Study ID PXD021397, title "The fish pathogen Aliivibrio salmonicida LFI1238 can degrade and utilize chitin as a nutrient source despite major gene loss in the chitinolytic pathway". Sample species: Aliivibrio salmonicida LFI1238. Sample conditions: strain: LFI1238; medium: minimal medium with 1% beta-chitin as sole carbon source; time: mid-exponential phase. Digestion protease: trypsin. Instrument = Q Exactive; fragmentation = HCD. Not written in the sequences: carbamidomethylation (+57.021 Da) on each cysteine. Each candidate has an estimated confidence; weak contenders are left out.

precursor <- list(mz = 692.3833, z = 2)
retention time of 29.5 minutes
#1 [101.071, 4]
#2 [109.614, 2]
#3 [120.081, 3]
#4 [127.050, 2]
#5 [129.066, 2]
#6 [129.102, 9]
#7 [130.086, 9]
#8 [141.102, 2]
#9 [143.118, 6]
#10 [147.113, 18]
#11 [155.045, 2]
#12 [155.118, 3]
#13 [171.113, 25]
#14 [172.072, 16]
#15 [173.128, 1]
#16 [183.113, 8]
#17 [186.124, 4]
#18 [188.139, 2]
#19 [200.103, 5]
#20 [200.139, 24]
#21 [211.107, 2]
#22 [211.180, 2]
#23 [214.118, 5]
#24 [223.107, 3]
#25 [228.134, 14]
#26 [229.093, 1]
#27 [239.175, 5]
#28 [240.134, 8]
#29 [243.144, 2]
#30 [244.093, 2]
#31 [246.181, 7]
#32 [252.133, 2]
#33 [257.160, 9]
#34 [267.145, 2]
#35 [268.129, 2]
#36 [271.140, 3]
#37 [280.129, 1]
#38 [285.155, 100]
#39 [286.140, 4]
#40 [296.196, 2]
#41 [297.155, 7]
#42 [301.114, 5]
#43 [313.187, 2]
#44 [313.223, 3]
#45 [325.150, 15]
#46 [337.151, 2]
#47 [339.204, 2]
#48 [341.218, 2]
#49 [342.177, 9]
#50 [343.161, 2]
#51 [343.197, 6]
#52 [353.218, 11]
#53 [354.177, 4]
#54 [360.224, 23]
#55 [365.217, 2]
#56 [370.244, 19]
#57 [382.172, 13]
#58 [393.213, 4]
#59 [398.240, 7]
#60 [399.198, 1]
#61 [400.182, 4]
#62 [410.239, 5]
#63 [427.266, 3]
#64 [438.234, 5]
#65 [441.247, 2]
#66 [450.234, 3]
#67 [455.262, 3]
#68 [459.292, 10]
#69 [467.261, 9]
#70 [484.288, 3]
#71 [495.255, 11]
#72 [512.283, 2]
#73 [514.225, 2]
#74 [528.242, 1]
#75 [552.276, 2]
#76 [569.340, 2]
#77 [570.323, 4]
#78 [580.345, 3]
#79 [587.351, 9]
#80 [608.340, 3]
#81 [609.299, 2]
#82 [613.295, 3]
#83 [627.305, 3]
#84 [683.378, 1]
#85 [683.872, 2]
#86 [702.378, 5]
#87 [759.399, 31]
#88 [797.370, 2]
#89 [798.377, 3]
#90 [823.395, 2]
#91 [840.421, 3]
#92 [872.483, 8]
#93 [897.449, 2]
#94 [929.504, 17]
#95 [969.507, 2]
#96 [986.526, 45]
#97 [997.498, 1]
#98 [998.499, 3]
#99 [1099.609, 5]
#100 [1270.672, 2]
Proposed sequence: IGNLGGLGDQVNVK [confident, 99%]
Mods: none | Calculated mass: 1382.7518 Da | Precursor error: +0.2 ppm | Share of listed intensity explained: 74% | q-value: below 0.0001 | Protein's organism: Aliivibrio salmonicida | Measured neutral mass: 1382.752 Da
Ions assigned:
y1+ +K	147.113
y2+ +V	246.181
y3+ +N	360.224
y4+ +V	459.292
y5+ +Q	587.351
y6+ +D	702.378
y7+ +G	759.399
y8+ +L	872.483
y9+ +G	929.504
y10+ +G	986.526
y11+ +L	1099.609
y13+ +GN	1270.672
b2+ +IG	171.113
b3+ +N	285.155
b4+ +L	398.240
b5+ +G	455.262
b6+ +G	512.283
y1-H2O+	129.102
y1-NH3+	130.086
y3-NH3+	343.197
y5-NH3+	570.323
y10-NH3+	969.507
b3-H2O+	267.145
b3-NH3+	268.129
b5-NH3+	438.234
b6-NH3+	495.255
b7-NH3+	608.340
a2+	143.118
a3+	257.160
a4+	370.244
a5+	427.266
a6+	484.288
prec-H2O++	683.378
prec-NH3++	683.872
GN internal	172.072
VN-CO internal	186.124
NL-CO internal	200.139
VN internal	214.118
NL internal	228.134
DQ internal	244.093
LGD internal	286.140
GDQ internal	301.114
VNV internal	313.187
LGGL internal	341.218
QVN internal	342.177
DQV internal	343.161
GDQV internal	400.182
QVNV internal	441.247
imm. Q	101.071